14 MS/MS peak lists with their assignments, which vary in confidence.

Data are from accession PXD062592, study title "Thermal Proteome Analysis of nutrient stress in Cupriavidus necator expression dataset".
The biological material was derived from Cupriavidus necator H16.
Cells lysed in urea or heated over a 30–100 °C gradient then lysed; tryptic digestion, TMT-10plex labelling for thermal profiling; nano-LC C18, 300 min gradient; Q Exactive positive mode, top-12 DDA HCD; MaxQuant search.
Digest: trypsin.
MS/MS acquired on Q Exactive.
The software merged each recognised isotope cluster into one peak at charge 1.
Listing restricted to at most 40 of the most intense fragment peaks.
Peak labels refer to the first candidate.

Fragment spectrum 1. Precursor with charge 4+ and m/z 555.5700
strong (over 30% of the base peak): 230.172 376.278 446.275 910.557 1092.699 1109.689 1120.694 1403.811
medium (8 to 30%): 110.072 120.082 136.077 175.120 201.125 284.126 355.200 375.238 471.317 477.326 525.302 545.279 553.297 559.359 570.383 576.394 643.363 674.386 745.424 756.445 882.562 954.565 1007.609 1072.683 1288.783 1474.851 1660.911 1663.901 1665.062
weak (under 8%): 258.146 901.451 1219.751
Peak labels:
y1+ 175.120
y3+ 375.238
y4+ 446.275
y5+ 559.359
y6+ 674.386
y7+ 745.424
b2+ 553.297
b3+ 910.557
b4+ 1007.609
b5+ 1120.694
b7+ 1288.783
b8+ 1403.811
b9+ 1474.851
b11+ 1660.911
a2+ 525.302
a3+ 882.562
a5+ 1092.699
int. LS 201.125
int. PAD 284.126
imm H 110.072
tag ion 230.172
Suggested sequence: (+229.16)-EH(+57.02)K(+229.16)PLPADAADLALSR
Confidence: 75%

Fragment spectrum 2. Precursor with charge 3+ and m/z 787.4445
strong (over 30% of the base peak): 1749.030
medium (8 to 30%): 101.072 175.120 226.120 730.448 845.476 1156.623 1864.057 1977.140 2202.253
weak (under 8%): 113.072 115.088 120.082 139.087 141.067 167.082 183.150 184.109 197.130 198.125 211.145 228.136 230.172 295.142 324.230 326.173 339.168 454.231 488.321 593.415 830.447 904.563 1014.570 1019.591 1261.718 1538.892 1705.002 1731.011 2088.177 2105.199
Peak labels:
b6+ 830.447
b8+ 1014.570
b14-H2O+ 1538.892
tag ion 230.172
Suggested sequence: (+229.16)-ATQ(+0.98)LDALAIAIGTSHGAYK(+229.16)
Confidence: 45%

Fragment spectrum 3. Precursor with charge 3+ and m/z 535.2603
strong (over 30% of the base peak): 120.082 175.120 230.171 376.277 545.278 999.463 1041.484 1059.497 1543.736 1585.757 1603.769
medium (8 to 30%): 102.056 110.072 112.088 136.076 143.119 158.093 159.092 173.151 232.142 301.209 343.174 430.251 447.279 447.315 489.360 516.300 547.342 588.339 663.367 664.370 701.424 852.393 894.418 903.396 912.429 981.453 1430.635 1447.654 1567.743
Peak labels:
y1+ 175.120
y2+ 232.142
y8+ 912.429
y9+ 1059.497
b1+ 301.209
b2+ 430.251
b3+ 545.278
y1-NH3+ 158.093
y8-H2O+ 894.418
y9-H2O+ 1041.484
precursor+ 1603.769
imm E 102.056
imm R-NH3 112.088
imm F 120.082
tag ion 230.171
Suggested sequence: (+229.16)-AEDFPFVLGEGR plus a calcium ion in place of two protons (+37.947 Da), site not determined
Confidence: 90%
Protein match: Trigger factor (tig, Q0KBK5); Species: Cupriavidus necator

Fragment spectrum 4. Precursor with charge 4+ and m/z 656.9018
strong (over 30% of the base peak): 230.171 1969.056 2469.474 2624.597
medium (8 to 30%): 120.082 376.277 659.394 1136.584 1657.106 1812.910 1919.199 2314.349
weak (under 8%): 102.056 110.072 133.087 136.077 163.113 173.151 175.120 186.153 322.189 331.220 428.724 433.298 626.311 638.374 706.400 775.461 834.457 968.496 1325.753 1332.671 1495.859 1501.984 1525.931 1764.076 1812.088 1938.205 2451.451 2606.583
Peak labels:
y1+ 376.277
y2+ 433.298
y4+ 659.394
y9+ 1657.106
y11+ 1919.199
b1+ 331.220
b4+ 706.400
b6+ 968.496
b7+ 1325.753
b9+ 1495.859
precursor+ 2624.597
imm E 102.056
imm F 120.082
tag ion 230.171
Suggested sequence: (+229.16)-TLFDFDK(+229.16)AVLK(+229.16)PEGK(+229.16)
Confidence: 99%
Share of listed intensity explained: 50%; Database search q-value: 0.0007; Protein match: OmpA family protein (H16_A0788, Q0KDI6); Species: Cupriavidus necator

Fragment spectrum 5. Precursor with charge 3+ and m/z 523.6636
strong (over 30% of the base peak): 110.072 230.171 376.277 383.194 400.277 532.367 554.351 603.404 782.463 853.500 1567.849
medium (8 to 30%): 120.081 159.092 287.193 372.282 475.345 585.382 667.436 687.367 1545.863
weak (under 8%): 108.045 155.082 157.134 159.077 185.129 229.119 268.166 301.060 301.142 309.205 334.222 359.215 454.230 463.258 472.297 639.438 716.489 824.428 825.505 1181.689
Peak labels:
y1+ 376.277
y2+ 475.345
y3+ 532.367
y4+ 603.404
y5+ 716.489
b1+ 287.193
b2+ 400.277
b4+ 554.351
b5+ 667.436
b6+ 782.463
b7+ 853.500
a2+ 372.282
a5+ 639.438
a7+ 825.505
int. PG 155.082
int. AL-CO 157.134
int. AL 185.129
int. LD 229.119
int. IPG 268.166
int. PGLD 383.194
int. PGLDA 454.230
tag ion 230.171
Suggested sequence: (+229.16)-GIPGLDALAGVK(+229.16)
Confidence: 99%
Share of listed intensity explained: 79%; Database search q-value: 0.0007; Protein match: Poly(3-hydroxyalkanoate) polymerase subunit PhaC (phaC, P23608); Species: Cupriavidus necator

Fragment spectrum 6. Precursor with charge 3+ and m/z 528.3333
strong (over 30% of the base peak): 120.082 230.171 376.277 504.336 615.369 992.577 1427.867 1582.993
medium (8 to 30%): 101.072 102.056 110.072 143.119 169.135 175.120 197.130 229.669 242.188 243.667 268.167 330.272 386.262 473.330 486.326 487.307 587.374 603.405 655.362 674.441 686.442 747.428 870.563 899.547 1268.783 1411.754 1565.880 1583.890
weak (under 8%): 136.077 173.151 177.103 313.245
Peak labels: none
Suggested sequence: unknown

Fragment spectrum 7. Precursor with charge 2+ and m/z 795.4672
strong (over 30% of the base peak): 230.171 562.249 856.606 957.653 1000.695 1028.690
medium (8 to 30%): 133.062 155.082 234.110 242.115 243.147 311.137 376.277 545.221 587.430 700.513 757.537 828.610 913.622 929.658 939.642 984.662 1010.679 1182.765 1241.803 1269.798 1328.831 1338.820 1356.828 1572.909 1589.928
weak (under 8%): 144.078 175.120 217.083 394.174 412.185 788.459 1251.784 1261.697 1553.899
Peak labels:
y1+ 133.062
y2+ 234.110
y6+ 562.249
b1+ 587.430
b2+ 700.513
b3+ 757.537
b4+ 856.606
b5+ 957.653
b6+ 1028.690
b8+ 1182.765
b9+ 1269.798
b10+ 1356.828
y2-NH3+ 217.083
y6-NH3+ 545.221
b5-H2O+ 939.642
b6-H2O+ 1010.679
b9-H2O+ 1251.784
b10-H2O+ 1338.820
a4+ 828.610
a5+ 929.658
a6+ 1000.695
a9+ 1241.803
a10+ 1328.831
precursor+ 1589.928
int. PG 155.082
int. PGS 242.115
tag ion 230.171
Suggested sequence: (+229.16)-K(+229.16)IGVTAPGSSTN
Confidence: 99%
Share of listed intensity explained: 84%; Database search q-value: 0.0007; Protein match: ABC-type transporter, periplasmic component (H16_A2383, Q0K943); Species: Cupriavidus necator

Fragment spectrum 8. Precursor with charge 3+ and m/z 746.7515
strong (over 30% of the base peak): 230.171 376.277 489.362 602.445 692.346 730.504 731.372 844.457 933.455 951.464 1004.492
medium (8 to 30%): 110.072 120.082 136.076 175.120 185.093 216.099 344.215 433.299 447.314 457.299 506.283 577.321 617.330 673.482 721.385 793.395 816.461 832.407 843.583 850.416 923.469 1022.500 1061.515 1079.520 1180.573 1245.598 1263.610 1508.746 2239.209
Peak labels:
y1+ 376.277
y2+ 489.362
y3+ 602.445
y4+ 673.482
y5+ 730.504
y6+ 843.583
b2+ 506.283
b3+ 577.321
b4+ 692.346
b5+ 793.395
b6+ 850.416
b7+ 951.464
b8+ 1022.500
b9+ 1079.520
b10+ 1180.573
b13+ 1508.746
b6-H2O+ 832.407
b7-H2O+ 933.455
b8-H2O+ 1004.492
b9-H2O+ 1061.515
b11-H2O+ 1263.610
a7+ 923.469
int. TN 216.099
imm F 120.082
tag ion 230.171
Suggested sequence: (+229.16)-FQ(+0.98)ADTGTAGTTNLGALLK(+229.16)
Confidence: 98%
Share of listed intensity explained: 74%; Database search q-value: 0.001; Protein match: 30S ribosomal protein S1 (rpsA, Q0KDH6); Species: Cupriavidus necator

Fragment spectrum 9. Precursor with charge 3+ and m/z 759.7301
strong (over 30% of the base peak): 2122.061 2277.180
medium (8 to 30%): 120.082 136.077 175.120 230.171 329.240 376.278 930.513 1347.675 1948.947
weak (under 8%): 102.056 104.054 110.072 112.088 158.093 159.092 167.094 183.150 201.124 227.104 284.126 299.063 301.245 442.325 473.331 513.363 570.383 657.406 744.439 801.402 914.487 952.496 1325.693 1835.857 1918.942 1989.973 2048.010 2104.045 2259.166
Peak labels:
y1+ 175.120
y7+ 657.406
y8+ 744.439
y13+ 1325.693
y19+ 1835.857
y20+ 1948.947
b1+ 329.240
b2+ 442.325
b3+ 513.363
b4+ 570.383
b8+ 952.496
b18+ 1918.942
b19+ 1989.973
y1-NH3+ 158.093
a1+ 301.245
precursor+ 2277.180
imm M 104.054
imm R-NH3 112.088
imm Y 136.077
tag ion 230.171
Suggested sequence: (+229.16)-VIAGTGSDMYSSISGAIGALR with a sodium ion in place of a proton (+21.982 Da) (unlocalised)
Confidence: 90%

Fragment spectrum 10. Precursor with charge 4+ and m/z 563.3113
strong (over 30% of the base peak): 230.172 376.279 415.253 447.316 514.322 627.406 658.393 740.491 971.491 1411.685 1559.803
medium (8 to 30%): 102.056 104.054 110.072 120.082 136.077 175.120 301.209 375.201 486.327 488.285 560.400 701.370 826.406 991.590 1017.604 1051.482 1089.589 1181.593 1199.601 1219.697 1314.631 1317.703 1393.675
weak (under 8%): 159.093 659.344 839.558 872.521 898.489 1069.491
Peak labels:
y1+ 376.279
y2+ 447.316
y3+ 560.400
y9+ 1199.601
y10+ 1314.631
y11+ 1411.685
b1+ 301.209
b2+ 415.253
b3+ 514.322
b4+ 627.406
b5+ 740.491
b6+ 839.558
b10+ 1317.703
b13+ 1559.803
y8-NH3+ 1069.491
y9-H2O+ 1181.593
y11-H2O+ 1393.675
a3+ 486.327
imm M 104.054
tag ion 230.172
Suggested sequence: (+229.16)-ANVLLVPDLDAGNMLAK(+229.16), carrying a calcium ion in place of two protons (+37.947 Da) at an undetermined site
Confidence: 90%
Protein match: Phosphate acetyltransferase (pta1, Q0K0Q8); Species: Cupriavidus necator

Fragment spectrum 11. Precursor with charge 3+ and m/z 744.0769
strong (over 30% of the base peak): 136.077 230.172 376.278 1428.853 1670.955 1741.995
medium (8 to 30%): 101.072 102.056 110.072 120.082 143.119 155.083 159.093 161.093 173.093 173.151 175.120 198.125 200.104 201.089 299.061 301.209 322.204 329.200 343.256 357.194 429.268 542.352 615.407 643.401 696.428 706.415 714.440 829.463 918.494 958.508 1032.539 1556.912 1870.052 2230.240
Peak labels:
y2+ 161.093
b1+ 301.209
b2+ 429.268
b3+ 542.352
b4+ 643.401
b5+ 714.440
b6+ 829.463
b7+ 958.508
b9+ 1428.853
b10+ 1556.912
b11+ 1670.955
b12+ 1741.995
b13+ 1870.052
b5-H2O+ 696.428
b9-NH3++ 706.415
a4+ 615.407
int. TA-H2O 155.083
int. TA 173.093
int. AQ 200.104
int. AE 201.089
imm Q 101.072
imm E 102.056
tag ion 230.172
Suggested sequence: (+229.16)-AQLTADEIK(+229.16)QNAQAEAA
Confidence: 99%
Share of listed intensity explained: 63%; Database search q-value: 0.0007; Protein match: ATP synthase subunit b (atpF, Q0K5M3); Species: Cupriavidus necator

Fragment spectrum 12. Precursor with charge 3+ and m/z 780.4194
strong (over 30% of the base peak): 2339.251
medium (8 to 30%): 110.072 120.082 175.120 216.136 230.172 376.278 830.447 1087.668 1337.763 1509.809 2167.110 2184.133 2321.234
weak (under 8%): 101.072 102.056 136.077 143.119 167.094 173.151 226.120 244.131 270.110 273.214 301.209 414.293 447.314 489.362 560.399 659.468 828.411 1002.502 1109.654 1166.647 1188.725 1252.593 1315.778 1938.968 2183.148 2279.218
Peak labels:
y1+ 175.120
y7+ 1087.668
y9+ 1337.763
y11+ 1509.809
b1+ 301.209
b2+ 414.293
b6+ 830.447
b8+ 1002.502
b10+ 1252.593
b14+ 1938.968
a1+ 273.214
precursor+ 2339.251
imm E 102.056
tag ion 230.172
Suggested sequence: (+229.16)-ALTEADGDLDK(+229.16)AEELLR plus a sodium ion in place of a proton (+21.982 Da), site not determined
Confidence: 40%

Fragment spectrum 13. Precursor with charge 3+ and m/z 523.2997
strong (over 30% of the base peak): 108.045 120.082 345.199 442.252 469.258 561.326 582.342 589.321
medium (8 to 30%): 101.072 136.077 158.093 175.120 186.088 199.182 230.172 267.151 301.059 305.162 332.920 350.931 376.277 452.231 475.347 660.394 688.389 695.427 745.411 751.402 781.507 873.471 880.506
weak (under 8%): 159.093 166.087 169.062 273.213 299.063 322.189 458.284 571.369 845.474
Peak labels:
y1+ 175.120
y2+ 322.189
y3+ 469.258
y4+ 582.342
y5+ 695.427
y7+ 880.506
b1+ 345.199
b2+ 442.252
b3+ 589.321
b4+ 688.389
b5+ 745.411
b6+ 873.471
y1-NH3+ 158.093
y2-NH3+ 305.162
y3-NH3+ 452.231
a3+ 561.326
a4+ 660.394
a6+ 845.474
int. GQ 186.088
imm Q 101.072
imm F 120.082
tag ion 230.172
Suggested sequence: (+229.16)-DPFVGQLIFFR
Confidence: 99%
Share of listed intensity explained: 77%; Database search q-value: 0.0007; Protein match: Elongation factor G (fusA, Q0K611); Species: Cupriavidus necator

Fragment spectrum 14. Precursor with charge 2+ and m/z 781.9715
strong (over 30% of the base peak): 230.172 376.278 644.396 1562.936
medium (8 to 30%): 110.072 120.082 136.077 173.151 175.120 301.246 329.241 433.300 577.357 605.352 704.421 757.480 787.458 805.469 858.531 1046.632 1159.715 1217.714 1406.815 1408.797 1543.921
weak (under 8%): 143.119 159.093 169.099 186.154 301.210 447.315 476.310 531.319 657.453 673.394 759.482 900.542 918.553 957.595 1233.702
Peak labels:
y1+ 376.278
y2+ 433.300
y5+ 644.396
y6+ 757.480
y7+ 858.531
y8+ 957.595
y10+ 1233.702
b1+ 329.241
b2+ 476.310
b3+ 605.352
b4+ 704.421
b5+ 805.469
b6+ 918.553
b5-H2O+ 787.458
b6-H2O+ 900.542
a1+ 301.246
a3+ 577.357
imm F 120.082
tag ion 230.172
Suggested sequence: (+229.16)-VFEVTLPGGGK(+229.16) at M+1
Confidence: 99%
Share of listed intensity explained: 62%; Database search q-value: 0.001